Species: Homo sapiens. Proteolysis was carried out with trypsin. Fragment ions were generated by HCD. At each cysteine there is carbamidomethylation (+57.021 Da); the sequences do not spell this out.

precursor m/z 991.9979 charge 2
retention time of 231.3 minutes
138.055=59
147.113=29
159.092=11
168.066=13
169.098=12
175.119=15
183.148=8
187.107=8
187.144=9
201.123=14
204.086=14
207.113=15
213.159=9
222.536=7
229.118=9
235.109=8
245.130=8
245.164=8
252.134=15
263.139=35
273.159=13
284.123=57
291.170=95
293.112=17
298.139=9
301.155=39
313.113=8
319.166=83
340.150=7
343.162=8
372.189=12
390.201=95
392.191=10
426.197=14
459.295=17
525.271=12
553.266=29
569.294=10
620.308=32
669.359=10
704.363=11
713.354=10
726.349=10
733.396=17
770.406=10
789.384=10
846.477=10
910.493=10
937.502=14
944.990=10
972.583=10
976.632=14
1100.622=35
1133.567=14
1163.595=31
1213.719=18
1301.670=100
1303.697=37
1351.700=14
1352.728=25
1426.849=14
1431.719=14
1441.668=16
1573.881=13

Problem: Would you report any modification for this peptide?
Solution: Yes, the peptide carries acetylation on the N-terminus.

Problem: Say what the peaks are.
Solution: y1 147.113, y3 392.191, y5 620.308, y6 733.396, y7 846.477, y10 1133.567, y12 1301.670, b2 319.166, b3 390.201, b4 553.266, b2-18 301.155, b3-18 372.189, a2 291.170, a4 525.271, internal PA 169.098, internal LD-28 201.123, internal YA-28 207.113, internal LD 229.118, internal YA 235.109, internal PAD 284.123, internal YE 293.112, internal EPA 298.139, internal LDN 343.162, internal PADTAL 569.294

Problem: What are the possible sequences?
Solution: [Acetyl]-LYAYEPADTALLLDNMK
Confidence: 0.99
Runners-up: none

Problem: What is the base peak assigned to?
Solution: That's y12 at m/z 1301.670, in other words the last 12 residues (PADTALLLDNMK), charge 1+.